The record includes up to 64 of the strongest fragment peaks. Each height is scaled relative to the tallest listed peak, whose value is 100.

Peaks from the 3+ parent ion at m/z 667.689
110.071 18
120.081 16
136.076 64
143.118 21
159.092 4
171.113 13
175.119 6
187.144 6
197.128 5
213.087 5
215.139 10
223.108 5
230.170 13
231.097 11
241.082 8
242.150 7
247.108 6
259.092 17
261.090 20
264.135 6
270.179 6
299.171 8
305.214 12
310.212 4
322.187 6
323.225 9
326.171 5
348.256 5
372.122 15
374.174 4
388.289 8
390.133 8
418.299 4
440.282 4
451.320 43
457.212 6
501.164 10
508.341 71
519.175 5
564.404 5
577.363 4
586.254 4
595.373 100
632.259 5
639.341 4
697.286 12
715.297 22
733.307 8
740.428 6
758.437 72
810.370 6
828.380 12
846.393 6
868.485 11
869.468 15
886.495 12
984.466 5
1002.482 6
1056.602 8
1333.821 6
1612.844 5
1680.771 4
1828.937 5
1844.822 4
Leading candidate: EEMELTLVGLQYSGK(tmtpro)
Assignment confidence: 99%
Theoretical neutral mass: 2000.0461 Da
Cleavages seen: 13 of 14
Residues whose order the peaks leave open: none
Identified fragments:
y3: 595.37
y4: 758.44
y2: 508.34
immonium Y: 136.08
y1: 451.32
b6-H2O: 715.30
internal GL-CO: 143.12
internal EM: 261.09
b2: 259.09
y5-NH3: 869.47
b3-H2O: 372.12
internal GL: 171.11
b7-H2O: 828.38
intact tag: 305.21
y5: 886.50
a2: 231.10
y5-H2O: 868.49
internal LT: 215.14
b4-H2O: 501.16
b3: 390.13
b2-H2O: 241.08
b6: 733.31
y7: 1056.60
internal GLQ: 299.17
internal LQ: 242.15
internal LVG: 270.18
b7: 846.39
b9: 1002.48
y4-H2O: 740.43
internal LT-CO: 187.14
b9-H2O: 984.47
b4: 519.18
internal LT-H2O: 197.13
b5: 632.26
y3-H2O: 577.36
internal MEL: 374.17

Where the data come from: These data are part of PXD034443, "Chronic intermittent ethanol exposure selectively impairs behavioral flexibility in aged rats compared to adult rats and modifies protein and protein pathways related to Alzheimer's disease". The material is from Rattus norvegicus. Sample details: material: hippocampus; time: young adult (8 weeks old at start); tmt mix: ethanol gavage and water gavage rats; fraction: 20. Enzyme: trypsin. Mass spectrometer: Q Exactive HF.